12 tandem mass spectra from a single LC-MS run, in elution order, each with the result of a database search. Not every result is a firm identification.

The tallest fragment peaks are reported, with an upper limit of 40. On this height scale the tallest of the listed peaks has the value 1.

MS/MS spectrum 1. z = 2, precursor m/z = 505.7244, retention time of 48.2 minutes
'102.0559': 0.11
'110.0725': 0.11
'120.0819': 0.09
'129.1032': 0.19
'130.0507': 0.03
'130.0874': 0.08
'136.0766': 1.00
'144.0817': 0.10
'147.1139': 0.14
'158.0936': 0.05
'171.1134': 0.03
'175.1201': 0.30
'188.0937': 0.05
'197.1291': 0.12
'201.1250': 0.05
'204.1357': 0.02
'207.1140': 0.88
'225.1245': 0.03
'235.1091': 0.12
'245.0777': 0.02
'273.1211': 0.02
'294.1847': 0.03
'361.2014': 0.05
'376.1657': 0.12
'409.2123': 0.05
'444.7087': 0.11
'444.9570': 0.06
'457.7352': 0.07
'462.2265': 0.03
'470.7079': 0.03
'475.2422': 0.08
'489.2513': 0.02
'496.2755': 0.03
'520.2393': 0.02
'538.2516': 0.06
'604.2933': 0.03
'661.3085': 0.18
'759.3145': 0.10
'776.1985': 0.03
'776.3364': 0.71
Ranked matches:
#1 AYN[Deamidated]GENWR 99%
Bond coverage: 6 of 7
Neutral mass: 1009.434 Da
Peak annotations:
- Y immonium, 136.08
- a2, 207.11
- y6, 776.34
- y1, 175.12
- y5, 661.31
- b2, 235.11
- E immonium, 102.06
- y6-NH3, 759.31
- y3, 475.24
- y2, 361.20
- y1-NH3, 158.09
- y4, 604.29

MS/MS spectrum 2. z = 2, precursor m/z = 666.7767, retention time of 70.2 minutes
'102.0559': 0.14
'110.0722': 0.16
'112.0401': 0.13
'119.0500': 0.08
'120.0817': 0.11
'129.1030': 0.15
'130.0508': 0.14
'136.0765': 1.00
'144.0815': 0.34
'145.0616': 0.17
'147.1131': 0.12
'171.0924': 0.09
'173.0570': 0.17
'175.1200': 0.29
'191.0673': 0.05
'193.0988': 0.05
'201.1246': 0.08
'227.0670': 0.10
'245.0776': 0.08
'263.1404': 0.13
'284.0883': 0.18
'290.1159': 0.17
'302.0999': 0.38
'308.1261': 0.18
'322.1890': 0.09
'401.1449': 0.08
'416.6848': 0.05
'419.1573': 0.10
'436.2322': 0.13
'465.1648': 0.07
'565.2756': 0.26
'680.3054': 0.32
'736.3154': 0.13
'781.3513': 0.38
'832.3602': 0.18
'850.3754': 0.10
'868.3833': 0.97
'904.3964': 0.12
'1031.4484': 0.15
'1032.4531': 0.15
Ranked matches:
#1 [Carbamyl]-SNGYSTDENFR 90%
Bond coverage: 8 of 10
Neutral mass: 1331.539 Da
Peak annotations:
- Y immonium, 136.08
- y7, 868.38
- y6, 781.35
- y5, 680.31
- y1, 175.12
- y4, 565.28
- internal-GYS, 308.13
- internal-GYS-H2O, 290.12
- y8 iso1, 1032.45
- y8, 1031.45
- E immonium, 102.06
- y3, 436.23
- F immonium, 120.08
- y7-H2O, 850.38
- internal-DE-H2O, 227.07
- y2, 322.19
- internal-DE, 245.08

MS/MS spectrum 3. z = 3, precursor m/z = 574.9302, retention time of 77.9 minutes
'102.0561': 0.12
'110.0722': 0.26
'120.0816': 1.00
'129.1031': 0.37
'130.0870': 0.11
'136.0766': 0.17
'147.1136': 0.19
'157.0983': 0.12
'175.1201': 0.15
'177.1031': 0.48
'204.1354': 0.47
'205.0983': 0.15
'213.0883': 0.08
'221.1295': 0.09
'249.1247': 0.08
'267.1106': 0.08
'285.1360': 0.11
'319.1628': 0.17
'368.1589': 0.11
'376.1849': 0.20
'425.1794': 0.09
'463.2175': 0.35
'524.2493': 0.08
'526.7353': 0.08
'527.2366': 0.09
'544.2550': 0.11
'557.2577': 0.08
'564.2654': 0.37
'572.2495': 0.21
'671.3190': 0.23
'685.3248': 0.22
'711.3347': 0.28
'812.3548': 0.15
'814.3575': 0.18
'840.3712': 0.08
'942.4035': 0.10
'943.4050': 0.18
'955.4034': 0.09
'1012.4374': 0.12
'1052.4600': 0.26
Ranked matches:
#1 VGTEHFPN[Deamidated]EFTSGDGK 99%
Bond coverage: 13 of 15
Neutral mass: 1721.769 Da
Peak annotations:
- F immonium, 120.08
- y2, 204.14
- y6, 564.27
- a2, 129.10
- y5, 463.22
- y7, 711.33
- y10, 1052.46
- H immonium, 110.07
- b6, 671.32
- y4, 376.18
- y1, 147.11
- y3, 319.16
- y15²⁺, 812.35
- E immonium, 102.06
- b9, 1012.44
- b2, 157.10
- internal-HF, 285.14
- y1-NH3, 130.09
- internal-TEH, 368.16
- internal-FT-CO, 221.13
- internal-GTEH, 425.18
- y9, 955.40
- y10²⁺ iso1, 527.24
- y10²⁺, 526.74
- internal-FT, 249.12
- y8, 840.37
- internal-EH, 267.11
- internal-PN[Deamidated], 213.09
- b5, 524.25

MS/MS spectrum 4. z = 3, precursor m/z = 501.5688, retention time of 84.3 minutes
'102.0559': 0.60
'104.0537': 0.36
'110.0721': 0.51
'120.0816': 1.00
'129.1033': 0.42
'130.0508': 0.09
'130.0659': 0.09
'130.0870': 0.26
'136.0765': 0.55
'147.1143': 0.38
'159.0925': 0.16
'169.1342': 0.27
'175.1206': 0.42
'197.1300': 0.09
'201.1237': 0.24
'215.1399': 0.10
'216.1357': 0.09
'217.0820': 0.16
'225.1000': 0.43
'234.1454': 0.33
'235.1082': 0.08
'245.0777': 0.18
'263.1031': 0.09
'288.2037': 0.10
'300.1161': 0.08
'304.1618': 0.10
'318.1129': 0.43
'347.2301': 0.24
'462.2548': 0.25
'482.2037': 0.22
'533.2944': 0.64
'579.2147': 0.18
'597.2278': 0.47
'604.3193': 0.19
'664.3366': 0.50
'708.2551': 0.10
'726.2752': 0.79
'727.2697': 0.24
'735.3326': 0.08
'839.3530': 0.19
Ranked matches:
#1 HSEQDELMADISK 85%
#2 none of these 15%
Bond coverage: 10 of 12
Neutral mass: 1501.685 Da
Peak annotations:
- b6, 726.28
- y5, 533.29
- E immonium, 102.06
- H immonium, 110.07
- y6, 664.34
- b5, 597.23
- internal-MAD, 318.11
- b2, 225.10
- y1-H2O, 129.10
- y1, 147.11
- M immonium, 104.05
- y2, 234.15
- y1-NH3, 130.09
- y4, 462.25
- internal-IS, 201.12
- y3, 347.23
- b4, 482.20
- b7, 839.35
- b5-H2O, 579.21
- internal-DE, 245.08
- internal-SE, 217.08
- b6-H2O, 708.26
- y2-H2O, 216.14

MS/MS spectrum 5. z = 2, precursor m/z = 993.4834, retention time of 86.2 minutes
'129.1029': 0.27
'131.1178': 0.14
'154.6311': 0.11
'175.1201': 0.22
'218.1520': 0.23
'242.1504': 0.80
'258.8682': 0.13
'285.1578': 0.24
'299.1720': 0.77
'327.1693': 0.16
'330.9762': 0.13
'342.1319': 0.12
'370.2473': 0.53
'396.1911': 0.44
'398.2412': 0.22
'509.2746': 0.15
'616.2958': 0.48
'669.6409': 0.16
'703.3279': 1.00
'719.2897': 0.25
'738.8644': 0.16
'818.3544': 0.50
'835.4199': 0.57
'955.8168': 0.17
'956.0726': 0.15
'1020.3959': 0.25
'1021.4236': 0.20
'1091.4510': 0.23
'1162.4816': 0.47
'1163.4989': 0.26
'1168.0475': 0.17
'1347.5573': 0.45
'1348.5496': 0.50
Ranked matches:
#1 LQGVGALGQAASDN[Deamidated]SGPEDAK 99%
Bond coverage: 10 of 20
Neutral mass: 1984.952 Da
Peak annotations:
- y7, 703.33
- b2, 242.15
- b3, 299.17
- a4, 370.25
- y8, 818.35
- y14 iso1, 1348.55
- y6, 616.30
- y12, 1162.48
- y14, 1347.56
- y1-H2O, 129.10
- internal-QGV, 285.16
- y2, 218.15
- y11, 1091.45
- b4, 398.24
- b6-NH3, 509.27
- internal-PED, 342.13

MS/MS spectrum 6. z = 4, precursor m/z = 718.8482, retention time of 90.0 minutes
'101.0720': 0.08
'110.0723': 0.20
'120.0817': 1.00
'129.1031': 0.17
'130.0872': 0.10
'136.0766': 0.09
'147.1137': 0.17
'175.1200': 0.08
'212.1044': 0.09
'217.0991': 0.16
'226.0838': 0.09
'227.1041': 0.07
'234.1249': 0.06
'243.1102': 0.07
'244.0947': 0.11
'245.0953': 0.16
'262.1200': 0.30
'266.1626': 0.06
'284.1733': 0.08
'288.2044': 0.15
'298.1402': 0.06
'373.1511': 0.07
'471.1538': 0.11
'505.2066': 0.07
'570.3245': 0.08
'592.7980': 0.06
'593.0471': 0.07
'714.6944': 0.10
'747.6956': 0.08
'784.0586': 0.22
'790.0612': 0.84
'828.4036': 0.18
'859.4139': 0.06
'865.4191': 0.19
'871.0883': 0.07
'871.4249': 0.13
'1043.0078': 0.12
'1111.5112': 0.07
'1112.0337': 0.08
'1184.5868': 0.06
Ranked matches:
#1 FNQDPEAVDEDRSTEPDRLQVFHK 90%
Bond coverage: 7 of 23
Neutral mass: 2871.364 Da
Peak annotations:
- F immonium, 120.08
- y20³⁺, 790.06
- b2, 262.12
- H immonium, 110.07
- y21³⁺, 828.40
- y1-H2O, 129.10
- y1, 147.11
- b2-NH3, 245.10
- y22³⁺ iso1, 871.42
- internal-QD, 244.09
- y18³⁺, 714.69
- y1-NH3, 130.09
- y2, 284.17
- y9²⁺, 570.32
- Q immonium, 101.07
- b4, 505.21
- b3-NH3, 373.15
- internal-PE, 227.10
- internal-NQ, 243.11
- y22³⁺, 871.09
- a2, 234.12
- y20²⁺, 1184.59
- internal-PEA, 298.14
- y2-H2O, 266.16

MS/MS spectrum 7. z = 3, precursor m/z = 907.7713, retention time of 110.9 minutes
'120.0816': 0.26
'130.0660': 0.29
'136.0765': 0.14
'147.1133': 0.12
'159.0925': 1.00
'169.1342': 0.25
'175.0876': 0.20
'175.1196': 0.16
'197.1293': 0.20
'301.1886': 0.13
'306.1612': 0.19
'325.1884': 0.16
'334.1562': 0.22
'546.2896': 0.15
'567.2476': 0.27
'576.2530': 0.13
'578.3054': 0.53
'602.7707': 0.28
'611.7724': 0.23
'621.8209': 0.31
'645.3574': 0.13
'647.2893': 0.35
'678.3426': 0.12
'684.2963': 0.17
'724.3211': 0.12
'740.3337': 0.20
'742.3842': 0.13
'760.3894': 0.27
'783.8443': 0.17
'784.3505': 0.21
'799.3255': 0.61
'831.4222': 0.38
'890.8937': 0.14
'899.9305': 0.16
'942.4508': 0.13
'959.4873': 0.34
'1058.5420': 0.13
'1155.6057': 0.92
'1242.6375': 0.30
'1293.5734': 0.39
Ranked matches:
#1 DAPERDDPPASAAWSPVQADVSSAGPK 99%
Bond coverage: 15 of 26
Neutral mass: 2720.292 Da
Peak annotations:
- W immonium, 159.09
- y12, 1155.61
- b7, 799.33
- y12²⁺, 578.31
- b13, 1293.57
- y9, 831.42
- b13²⁺, 647.29
- y10, 959.49
- y13²⁺, 621.82
- y13, 1242.64
- b12-H2O²⁺, 602.77
- y8, 760.39
- b11-H2O²⁺, 567.25
- internal-PV-CO, 169.13
- b12²⁺, 611.77
- b15²⁺ iso1, 784.35
- b14²⁺, 740.33
- internal-PV, 197.13
- b6, 684.30
- b15²⁺, 783.84
- internal-PVQ, 325.19
- y6, 546.29
- y11, 1058.54
- b11²⁺, 576.25
- y10-NH3, 942.45
- y3, 301.19
- y7, 645.36
- y1, 147.11

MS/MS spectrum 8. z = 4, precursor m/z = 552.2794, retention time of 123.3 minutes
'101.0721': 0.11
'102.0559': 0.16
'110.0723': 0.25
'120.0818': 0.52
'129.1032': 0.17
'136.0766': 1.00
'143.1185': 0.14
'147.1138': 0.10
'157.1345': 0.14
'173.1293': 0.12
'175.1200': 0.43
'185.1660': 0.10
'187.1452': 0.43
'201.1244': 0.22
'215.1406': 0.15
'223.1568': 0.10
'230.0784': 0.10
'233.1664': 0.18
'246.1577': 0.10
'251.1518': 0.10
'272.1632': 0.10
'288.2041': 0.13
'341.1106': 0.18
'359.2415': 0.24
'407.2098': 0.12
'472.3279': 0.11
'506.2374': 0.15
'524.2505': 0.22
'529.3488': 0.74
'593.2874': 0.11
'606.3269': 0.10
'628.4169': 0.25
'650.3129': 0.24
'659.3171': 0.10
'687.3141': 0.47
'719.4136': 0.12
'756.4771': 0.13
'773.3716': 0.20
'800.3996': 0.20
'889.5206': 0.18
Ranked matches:
#1 HIDSAYLYNN[Deamidated]EEQVGLAIR 50%
#2 HIDSAYLYN[Deamidated]NEEQVGLAIR 45%
The fragments leave the site open.
Neutral mass: 2205.088 Da
Peak annotations, assuming the first:
- Y immonium, 136.08
- y5, 529.35
- b6, 687.31
- y1, 175.12
- y6, 628.42
- H immonium, 110.07
- y3, 359.24
- b5, 524.25
- b7, 800.40
- E immonium, 102.06
- b5-H2O, 506.24
- y2, 288.20
- y7, 756.48
- y4, 472.33
- Q immonium, 101.07
- internal-NN[Deamidated], 230.08
- a2, 223.16
- a6, 659.32
- b2, 251.15

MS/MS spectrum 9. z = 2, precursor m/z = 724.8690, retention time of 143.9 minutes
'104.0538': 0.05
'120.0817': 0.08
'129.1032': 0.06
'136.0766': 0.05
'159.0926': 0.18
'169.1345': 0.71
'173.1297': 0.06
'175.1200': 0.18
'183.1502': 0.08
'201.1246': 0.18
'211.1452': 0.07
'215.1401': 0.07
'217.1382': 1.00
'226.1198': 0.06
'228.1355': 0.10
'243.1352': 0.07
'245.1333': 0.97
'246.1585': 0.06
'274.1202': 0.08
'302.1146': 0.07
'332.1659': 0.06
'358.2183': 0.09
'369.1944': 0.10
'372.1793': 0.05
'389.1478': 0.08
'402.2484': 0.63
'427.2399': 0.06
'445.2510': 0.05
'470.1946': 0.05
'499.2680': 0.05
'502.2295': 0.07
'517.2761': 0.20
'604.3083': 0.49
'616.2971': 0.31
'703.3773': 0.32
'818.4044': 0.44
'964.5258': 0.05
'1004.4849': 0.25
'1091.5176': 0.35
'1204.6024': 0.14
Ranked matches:
#1 LMLSWDVSN[Deamidated]GVAR 99%
Bond coverage: 10 of 12
Neutral mass: 1447.723 Da
Peak annotations:
- a2, 217.14
- b2, 245.13
- y4, 402.25
- y6, 604.31
- y8, 818.40
- y10, 1091.52
- y7, 703.38
- y9, 1004.48
- y5, 517.28
- W immonium, 159.09
- internal-LS, 201.12
- y1, 175.12
- y11, 1204.60
- internal-GVA, 228.14
- b3, 358.22
- internal-SWD, 389.15
- internal-SW, 274.12
- internal-WD, 302.11
- internal-LSWD, 502.23
- internal-MLS, 332.17
- internal-LS-CO, 173.13
- y2, 246.16
- b4-H2O, 427.24
- M immonium, 104.05
- b4, 445.25

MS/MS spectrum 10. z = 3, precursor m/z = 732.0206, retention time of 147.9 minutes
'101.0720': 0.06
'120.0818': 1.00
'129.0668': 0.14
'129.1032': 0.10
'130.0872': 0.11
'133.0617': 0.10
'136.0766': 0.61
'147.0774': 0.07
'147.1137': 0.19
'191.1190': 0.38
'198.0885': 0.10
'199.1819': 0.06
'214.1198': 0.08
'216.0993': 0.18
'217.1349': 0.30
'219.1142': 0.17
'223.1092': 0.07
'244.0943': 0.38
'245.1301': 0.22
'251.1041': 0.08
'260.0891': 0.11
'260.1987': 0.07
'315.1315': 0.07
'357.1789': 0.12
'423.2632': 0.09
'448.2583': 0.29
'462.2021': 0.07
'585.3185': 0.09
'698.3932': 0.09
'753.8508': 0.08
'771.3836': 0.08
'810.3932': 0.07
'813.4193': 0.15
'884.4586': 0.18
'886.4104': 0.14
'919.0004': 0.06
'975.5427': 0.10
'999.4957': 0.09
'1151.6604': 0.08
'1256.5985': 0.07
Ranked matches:
#1 FAN[Deamidated]QILSYGAELDADHPGFK 55%
#2 FANQ[Deamidated]ILSYGAELDADHPGFK 30%
The fragments leave the site open.
Neutral mass: 2193.040 Da
Peak annotations, assuming the first:
- F immonium, 120.08
- Y immonium, 136.08
- internal-N[Deamidated]Q, 244.09
- a2, 191.12
- y4, 448.26
- y1, 147.11
- internal-N[Deamidated]Q-CO, 216.10
- b2, 219.11
- y8, 886.41
- internal-GA, 129.07
- internal-N[Deamidated]QI, 357.18
- y1-NH3, 130.09
- y1-H2O, 129.10
- y5, 585.32
- y9, 999.50
- internal-SY, 251.10
- y7, 771.38
- y14²⁺, 753.85
- internal-AN[Deamidated]Q, 315.13
- y15²⁺, 810.39
- y12, 1256.60
- internal-SY-CO, 223.11
- b4, 462.20
- Q immonium, 101.07

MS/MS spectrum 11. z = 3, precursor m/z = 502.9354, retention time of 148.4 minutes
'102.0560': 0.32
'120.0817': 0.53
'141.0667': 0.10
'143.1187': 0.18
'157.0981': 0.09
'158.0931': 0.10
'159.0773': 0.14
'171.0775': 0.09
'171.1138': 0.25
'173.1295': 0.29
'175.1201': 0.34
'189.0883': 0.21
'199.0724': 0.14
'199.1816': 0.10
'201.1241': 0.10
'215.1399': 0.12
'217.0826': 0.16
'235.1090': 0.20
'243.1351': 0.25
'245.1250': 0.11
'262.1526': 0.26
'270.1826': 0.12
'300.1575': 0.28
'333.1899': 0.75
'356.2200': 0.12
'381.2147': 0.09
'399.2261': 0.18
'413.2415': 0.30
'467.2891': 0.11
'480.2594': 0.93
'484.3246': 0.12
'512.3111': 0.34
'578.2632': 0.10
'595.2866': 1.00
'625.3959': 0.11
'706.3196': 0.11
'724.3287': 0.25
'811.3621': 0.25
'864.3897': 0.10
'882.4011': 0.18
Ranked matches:
#1 VGLELIASEN[Deamidated]FASR 99%
Bond coverage: 12 of 13
Neutral mass: 1505.784 Da
Peak annotations:
- y5, 595.29
- y4, 480.26
- y3, 333.19
- F immonium, 120.08
- y1, 175.12
- b5, 512.31
- E immonium, 102.06
- internal-GLEL, 413.24
- internal-GLE, 300.16
- y2, 262.15
- internal-LE, 243.14
- y7, 811.36
- internal-GL, 171.11
- y6, 724.33
- internal-SE-CO, 189.09
- b4, 399.23
- internal-GL-CO, 143.12
- y8, 882.40
- internal-SE, 217.08
- internal-AS, 159.08
- internal-SE-H2O, 199.07
- internal-LEL, 356.22
- internal-LE-CO, 215.14
- b3, 270.18
- b6, 625.40
- y2-NH3, 245.13
- y6-H2O, 706.32
- y5-NH3, 578.26
- y8-H2O, 864.39
- internal-AS-H2O, 141.07
- y1-NH3, 158.09
- b4-H2O, 381.21
- b2, 157.10

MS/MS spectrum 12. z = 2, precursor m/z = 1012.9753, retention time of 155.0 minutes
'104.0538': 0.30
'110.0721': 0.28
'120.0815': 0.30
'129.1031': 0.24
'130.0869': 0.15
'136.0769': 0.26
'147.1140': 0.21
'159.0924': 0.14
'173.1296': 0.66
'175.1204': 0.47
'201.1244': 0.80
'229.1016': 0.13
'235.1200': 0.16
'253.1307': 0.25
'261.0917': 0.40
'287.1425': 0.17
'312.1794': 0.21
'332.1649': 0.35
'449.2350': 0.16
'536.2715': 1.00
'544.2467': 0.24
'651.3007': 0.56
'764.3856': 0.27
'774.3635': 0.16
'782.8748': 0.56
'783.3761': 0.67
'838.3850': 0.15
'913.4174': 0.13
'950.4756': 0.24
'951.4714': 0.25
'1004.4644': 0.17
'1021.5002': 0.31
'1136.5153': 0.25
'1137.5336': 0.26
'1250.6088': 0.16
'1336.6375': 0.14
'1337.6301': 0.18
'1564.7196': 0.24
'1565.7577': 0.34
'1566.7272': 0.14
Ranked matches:
#1 SIMEPMSLDAWLDSHHR 99%
Bond coverage: 13 of 16
Neutral mass: 2023.936 Da
Peak annotations:
- y4, 536.27
- b2, 201.12
- y13²⁺ iso1, 783.38
- a2, 173.13
- y5, 651.30
- y13²⁺, 782.87
- y1, 175.12
- internal-ME, 261.09
- b3, 332.16
- y8, 1021.50
- M immonium, 104.05
- H immonium, 110.07
- y6, 764.39
- y7 iso1, 951.47
- y9, 1136.52
- y13, 1564.72
- internal-PMSLD, 544.25
- y7, 950.48
- y2, 312.18
- y11 iso1, 1337.63
- precursor-NH3²⁺, 1004.46
- y13-NH3²⁺, 774.36
- y3, 449.24
- y14-H2O²⁺, 838.39
- W immonium, 159.09
- y11, 1336.64
- internal-PM, 229.10

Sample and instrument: Species of origin: Homo sapiens. Sample details: method: Q Exactive, LC-MS/MS. Proteins were subjected to digestion with trypsin. Peptides were fragmented with HCD.